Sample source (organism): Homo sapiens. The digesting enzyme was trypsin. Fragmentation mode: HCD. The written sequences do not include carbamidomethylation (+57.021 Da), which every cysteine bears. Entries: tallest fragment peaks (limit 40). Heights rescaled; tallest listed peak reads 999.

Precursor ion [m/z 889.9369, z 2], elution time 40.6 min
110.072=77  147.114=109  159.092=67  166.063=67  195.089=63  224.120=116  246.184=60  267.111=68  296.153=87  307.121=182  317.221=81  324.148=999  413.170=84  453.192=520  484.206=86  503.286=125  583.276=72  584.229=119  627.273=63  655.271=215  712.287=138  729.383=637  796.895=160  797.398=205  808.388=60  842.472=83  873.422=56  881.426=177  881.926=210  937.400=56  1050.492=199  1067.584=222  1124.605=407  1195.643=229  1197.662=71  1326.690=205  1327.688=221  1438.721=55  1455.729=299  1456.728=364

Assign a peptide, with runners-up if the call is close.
{"WHEMAGPQLPEGEAVK": "secure"}

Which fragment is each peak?
147.114: y1; 246.184: y2; 317.221: y3; 503.286: y5; 729.383: y7; 842.472: y8; 1067.584: y10; 1124.605: y11; 1195.643: y12; 1326.690: y13; 1455.729: y14; 796.895: y15^2+; 324.148: b2; 453.192: b3; 584.229: b4; 655.271: b5; 712.287: b6; 937.400: b8; 1050.492: b9; 296.153: a2; 627.273: a5; 881.426: precursor-NH3^2+; 267.111: HE internal; 413.170: PEGE internal; 484.206: PEGEA internal; 583.276: PEGEAV internal; 110.072: Imm-H; 159.092: Imm-W; 797.398: y15^2+ 13C; 881.926: precursor-NH3^2+ 13C; 1327.688: y13 13C; 1456.728: y14 13C

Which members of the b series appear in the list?
b2, b3, b4, b5, b6, b8 and b9.

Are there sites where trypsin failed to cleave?
Zero.